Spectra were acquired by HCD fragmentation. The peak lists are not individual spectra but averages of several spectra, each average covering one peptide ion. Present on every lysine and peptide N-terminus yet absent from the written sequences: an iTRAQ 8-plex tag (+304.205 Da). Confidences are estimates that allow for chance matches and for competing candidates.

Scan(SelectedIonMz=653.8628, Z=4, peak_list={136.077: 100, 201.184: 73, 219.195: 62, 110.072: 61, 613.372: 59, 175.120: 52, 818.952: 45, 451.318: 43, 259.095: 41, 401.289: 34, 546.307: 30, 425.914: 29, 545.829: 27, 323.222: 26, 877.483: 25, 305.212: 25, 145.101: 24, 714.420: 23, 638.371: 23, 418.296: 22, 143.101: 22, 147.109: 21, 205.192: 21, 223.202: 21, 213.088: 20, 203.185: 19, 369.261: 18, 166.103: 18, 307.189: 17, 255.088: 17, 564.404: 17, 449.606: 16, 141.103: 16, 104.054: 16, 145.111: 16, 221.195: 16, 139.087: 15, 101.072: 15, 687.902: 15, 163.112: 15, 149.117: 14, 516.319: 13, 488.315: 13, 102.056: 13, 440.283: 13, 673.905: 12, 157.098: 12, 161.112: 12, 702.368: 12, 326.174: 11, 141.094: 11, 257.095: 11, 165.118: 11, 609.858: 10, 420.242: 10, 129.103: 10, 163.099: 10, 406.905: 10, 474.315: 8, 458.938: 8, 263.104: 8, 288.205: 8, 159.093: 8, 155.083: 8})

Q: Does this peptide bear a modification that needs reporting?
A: Yes. Mods: deamidation on N4.

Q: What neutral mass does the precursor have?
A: 2611.422 Da, i.e. (m/z − 1.00728) × 4.

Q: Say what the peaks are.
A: [(175.120, "y1"), (288.205, "y2"), (401.289, "y3"), (516.319, "y4"), (613.372, "y5"), (307.189, "y5^2"), (714.420, "y6"), (877.483, "y7"), (369.261, "b1^2"), (488.315, "b3^2"), (545.829, "b4^2"), (609.858, "b5^2"), (406.905, "b5^3"), (638.371, "b6^2"), (425.914, "b6^3"), (687.902, "b7^2"), (458.938, "b7^3"), (818.952, "b9^2"), (129.103, "GV-CO internal"), (157.098, "GV internal"), (213.088, "PD internal"), (263.104, "FD internal"), (326.174, "PDI internal"), (101.072, "Imm-Q"), (110.072, "Imm-H"), (136.077, "Imm-Y"), (305.212, "tag ion")]

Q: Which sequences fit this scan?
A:
#1 KTHN[+0.9840]QGVFDVYTPDILR	0.99

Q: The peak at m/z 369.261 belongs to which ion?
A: The ion b1^2 gives the peak at m/z 369.261; it corresponds to the first residue (K), charge 2+.

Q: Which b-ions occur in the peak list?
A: b1, b3, b4, b5, b6, b7 and b9.

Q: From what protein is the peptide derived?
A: Formate acetyltransferase 1 (pflB, P09373), residues 143 to 159.

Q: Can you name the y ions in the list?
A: y1, y2, y3, y4, y5, y6 and y7.